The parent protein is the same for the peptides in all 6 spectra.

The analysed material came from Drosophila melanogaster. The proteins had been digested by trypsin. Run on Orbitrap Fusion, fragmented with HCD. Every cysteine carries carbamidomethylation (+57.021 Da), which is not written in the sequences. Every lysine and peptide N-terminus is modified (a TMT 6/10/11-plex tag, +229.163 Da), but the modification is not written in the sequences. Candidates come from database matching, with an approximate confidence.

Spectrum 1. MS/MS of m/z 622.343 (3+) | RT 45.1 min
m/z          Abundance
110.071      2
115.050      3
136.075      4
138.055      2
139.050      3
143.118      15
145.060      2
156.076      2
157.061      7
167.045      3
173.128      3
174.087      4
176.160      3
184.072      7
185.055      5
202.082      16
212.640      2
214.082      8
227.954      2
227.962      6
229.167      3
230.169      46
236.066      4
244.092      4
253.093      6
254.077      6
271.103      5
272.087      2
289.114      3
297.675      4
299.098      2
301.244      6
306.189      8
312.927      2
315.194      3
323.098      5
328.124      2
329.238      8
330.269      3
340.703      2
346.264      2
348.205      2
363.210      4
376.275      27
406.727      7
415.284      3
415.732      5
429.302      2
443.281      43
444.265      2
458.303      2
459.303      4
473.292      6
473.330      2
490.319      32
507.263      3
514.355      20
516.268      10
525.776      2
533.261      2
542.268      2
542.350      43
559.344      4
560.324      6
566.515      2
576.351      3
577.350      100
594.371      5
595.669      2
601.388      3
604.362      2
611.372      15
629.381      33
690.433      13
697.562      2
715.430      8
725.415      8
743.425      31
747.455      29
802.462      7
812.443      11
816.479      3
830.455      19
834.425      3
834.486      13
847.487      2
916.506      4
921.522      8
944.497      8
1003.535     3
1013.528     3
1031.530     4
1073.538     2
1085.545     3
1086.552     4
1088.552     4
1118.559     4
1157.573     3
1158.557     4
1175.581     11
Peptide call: VNVSNSNSSGISNK
Reliability: 99%
Also possible: none found
Peak identities: 145.060 int(SG), 174.087 int(SN-CO), 184.072 int(SN-H2O), 202.082 int(SN), 230.169 cleaved tag, 271.103 int(SNS-H2O), 289.114 int(SNS), 301.244 a1, 329.238 b1, 376.275 y1, 415.284 a2, 443.281 b2, 473.292 y2-NH3, 490.319 y2, 514.355 a3, 542.350 b3, 559.344 y3-H2O, 560.324 y3-NH3, 577.350 y3, 601.388 a4, 611.372 b4-H2O, 629.381 b4, 690.433 y4, 715.430 a5, 725.415 b5-H2O, 743.425 b5, 747.455 y5, 802.462 a6, 812.443 b6-H2O, 816.479 y6-H2O, 830.455 b6, 834.486 y6, 916.506 a7, 921.522 y7, 944.497 b7, 1003.535 a8, 1013.528 b8-H2O, 1031.530 b8, 1118.559 b9, 1157.573 b10-H2O, 1158.557 b10-NH3, 1175.581 b10

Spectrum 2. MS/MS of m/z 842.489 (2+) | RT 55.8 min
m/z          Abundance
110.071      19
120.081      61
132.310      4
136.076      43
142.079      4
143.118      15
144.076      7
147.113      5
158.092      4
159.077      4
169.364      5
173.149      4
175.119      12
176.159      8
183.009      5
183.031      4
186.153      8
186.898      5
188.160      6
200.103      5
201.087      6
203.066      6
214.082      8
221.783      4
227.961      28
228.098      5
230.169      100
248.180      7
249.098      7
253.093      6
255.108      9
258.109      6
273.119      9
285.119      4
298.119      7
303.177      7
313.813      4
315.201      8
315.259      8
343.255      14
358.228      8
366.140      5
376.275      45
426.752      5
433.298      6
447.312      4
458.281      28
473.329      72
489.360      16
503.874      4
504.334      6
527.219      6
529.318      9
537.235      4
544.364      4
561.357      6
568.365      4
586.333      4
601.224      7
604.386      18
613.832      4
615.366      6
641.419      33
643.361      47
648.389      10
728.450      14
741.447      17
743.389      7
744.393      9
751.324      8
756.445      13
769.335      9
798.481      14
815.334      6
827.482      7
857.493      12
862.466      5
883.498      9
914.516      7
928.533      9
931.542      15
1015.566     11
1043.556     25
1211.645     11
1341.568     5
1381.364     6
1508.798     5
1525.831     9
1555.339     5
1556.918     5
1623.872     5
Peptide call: LDANITGEPAPK
Reliability: 99%
Also possible: none found
Peak identities: 230.169 cleaved tag, 315.259 a1, 343.255 b1, 376.275 y1, 458.281 b2, 473.329 y2, 529.318 b3, 544.364 y3, 615.366 a4, 641.419 y4, 643.361 b4, 728.450 a5, 756.445 b5, 827.482 y6, 857.493 b6, 914.516 b7, 928.533 y7, 1015.566 a8, 1043.556 b8, 1211.645 b10

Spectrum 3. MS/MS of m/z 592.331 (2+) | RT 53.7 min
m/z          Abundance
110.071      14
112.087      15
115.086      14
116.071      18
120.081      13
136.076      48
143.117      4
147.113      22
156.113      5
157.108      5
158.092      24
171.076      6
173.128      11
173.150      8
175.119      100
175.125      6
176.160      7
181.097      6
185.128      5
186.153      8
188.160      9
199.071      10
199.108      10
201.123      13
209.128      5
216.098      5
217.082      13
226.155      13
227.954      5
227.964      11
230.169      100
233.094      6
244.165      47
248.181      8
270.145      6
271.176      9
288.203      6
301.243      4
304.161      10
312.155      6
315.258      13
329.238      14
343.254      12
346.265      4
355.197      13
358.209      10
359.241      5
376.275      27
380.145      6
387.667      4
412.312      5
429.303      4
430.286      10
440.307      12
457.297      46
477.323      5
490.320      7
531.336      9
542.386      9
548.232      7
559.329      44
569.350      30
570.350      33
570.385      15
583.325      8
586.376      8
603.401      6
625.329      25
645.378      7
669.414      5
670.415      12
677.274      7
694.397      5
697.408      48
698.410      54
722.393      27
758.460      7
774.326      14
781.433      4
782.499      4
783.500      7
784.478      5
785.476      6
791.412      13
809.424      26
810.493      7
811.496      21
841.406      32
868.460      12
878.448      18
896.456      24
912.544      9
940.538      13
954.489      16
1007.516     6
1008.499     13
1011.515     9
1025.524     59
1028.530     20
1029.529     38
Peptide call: LSEYSSLR
Reliability: 99%
Also possible: none found
Peak identities: 112.087 imm. R-NH3, 136.076 imm. Y, 157.108 y1-H2O, 158.092 y1-NH3, 175.119 y1, 230.169 cleaved tag, 271.176 y2-NH3, 288.203 y2, 304.161 y5-H2O^2, 315.258 a1, 343.254 b1, 358.209 y3-NH3, 380.145 int(SEY), 430.286 b2, 531.336 a3, 559.329 b3, 583.325 p-H2O^2, 625.329 y5, 694.397 a4, 722.393 b4, 781.433 a5, 791.412 b5-H2O, 809.424 b5, 841.406 y7, 868.460 a6, 878.448 b6-H2O, 896.456 b6

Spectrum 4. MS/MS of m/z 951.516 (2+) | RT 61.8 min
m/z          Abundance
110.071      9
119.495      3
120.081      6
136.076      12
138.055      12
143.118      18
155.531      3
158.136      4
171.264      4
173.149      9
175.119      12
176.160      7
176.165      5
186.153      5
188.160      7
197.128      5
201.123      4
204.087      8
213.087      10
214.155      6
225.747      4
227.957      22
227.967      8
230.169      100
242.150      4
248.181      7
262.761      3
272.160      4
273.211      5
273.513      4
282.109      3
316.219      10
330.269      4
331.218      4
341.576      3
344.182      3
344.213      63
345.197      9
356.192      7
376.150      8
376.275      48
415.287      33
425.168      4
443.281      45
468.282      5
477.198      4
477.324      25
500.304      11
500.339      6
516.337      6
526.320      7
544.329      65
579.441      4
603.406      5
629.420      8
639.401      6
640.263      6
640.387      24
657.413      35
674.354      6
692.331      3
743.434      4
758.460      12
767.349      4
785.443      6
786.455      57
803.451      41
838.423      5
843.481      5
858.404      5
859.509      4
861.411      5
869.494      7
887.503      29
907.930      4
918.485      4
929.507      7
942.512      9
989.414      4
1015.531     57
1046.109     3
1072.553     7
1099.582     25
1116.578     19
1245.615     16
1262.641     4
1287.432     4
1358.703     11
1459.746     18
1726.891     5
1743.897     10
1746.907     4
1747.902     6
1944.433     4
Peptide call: NVTIETPDYYTK
Reliability: 99%
Also possible: none found
Peak identities: 136.076 imm. Y, 201.123 int(VT), 213.087 int(PD), 230.169 cleaved tag, 316.219 a1, 344.182 int(TIE), 344.213 b1, 376.150 int(PDY), 376.275 y1, 415.287 a2, 443.281 b2, 477.198 int(TPDY), 477.324 y2, 516.337 a3, 526.320 b3-H2O, 544.329 b3, 629.420 a4, 639.401 b4-H2O, 640.263 int(PDYYT), 640.387 y3, 657.413 b4, 758.460 a5, 785.443 y4-H2O, 786.455 b5, 803.451 y4, 859.509 a6, 869.494 b6-H2O, 887.503 b6, 942.512 p-H2O^2, 1015.531 y6, 1099.582 b8, 1116.578 y7, 1245.615 y8, 1262.641 b9, 1358.703 y9, 1459.746 y10

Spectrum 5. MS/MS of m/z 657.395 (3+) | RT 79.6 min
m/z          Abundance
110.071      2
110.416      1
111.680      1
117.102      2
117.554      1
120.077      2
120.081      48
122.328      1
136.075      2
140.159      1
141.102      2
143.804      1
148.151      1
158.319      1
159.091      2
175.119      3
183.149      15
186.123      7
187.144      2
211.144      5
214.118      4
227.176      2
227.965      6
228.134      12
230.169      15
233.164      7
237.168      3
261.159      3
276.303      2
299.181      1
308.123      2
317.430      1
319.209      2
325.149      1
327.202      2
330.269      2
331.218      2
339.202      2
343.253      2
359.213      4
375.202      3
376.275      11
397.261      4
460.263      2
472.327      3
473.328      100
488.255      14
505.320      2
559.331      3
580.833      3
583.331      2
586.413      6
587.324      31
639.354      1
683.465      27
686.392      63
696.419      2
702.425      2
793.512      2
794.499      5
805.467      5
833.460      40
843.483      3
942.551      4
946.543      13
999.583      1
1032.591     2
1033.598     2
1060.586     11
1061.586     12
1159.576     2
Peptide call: EEVVFLNVQPLPK
Reliability: 99%
Also possible: none found
Peak identities: 120.081 imm. F, 183.149 int(PL-CO), 186.123 int(NV-CO), 211.144 int(PL), 214.118 int(NV), 228.134 int(LN), 230.169 cleaved tag, 233.164 int(FL-CO), 237.168 y2^2, 261.159 int(FL), 327.202 int(LNV), 331.218 a1, 339.202 int(QPL), 359.213 b1, 375.202 int(FLN), 376.275 y1, 460.263 a2, 473.328 y2, 488.255 b2, 559.331 a3, 586.413 y3, 587.324 b3, 683.465 y4, 686.392 b4, 794.499 y5-NH3, 805.467 a5, 833.460 b5, 946.543 b6, 1032.591 a7, 1033.598 a7+i, 1060.586 b7, 1061.586 b7+i

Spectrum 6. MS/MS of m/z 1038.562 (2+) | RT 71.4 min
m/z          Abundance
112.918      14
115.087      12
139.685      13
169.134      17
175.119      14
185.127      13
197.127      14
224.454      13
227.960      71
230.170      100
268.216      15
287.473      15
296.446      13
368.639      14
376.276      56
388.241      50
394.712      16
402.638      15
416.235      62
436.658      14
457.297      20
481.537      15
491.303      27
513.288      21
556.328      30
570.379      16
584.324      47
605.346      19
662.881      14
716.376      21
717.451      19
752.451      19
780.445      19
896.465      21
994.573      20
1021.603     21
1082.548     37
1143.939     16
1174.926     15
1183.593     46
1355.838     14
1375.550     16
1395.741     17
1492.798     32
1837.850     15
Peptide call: GEPAPVITWYQNDK
Reliability: 99%
Also possible: none found
Peak identities: 169.134 int(PV-CO), 197.127 int(PV), 230.170 cleaved tag, 376.276 y1, 388.241 a2, 416.235 b2, 491.303 y2, 513.288 b3, 556.328 a4, 584.324 b4, 605.346 y3, 716.376 y4-NH3, 752.451 a6, 780.445 b6, 896.465 y5, 994.573 b8, 1082.548 y6, 1183.593 y7, 1395.741 y9, 1492.798 y10

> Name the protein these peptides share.
Bent, isoform F (bt, D1YSG0).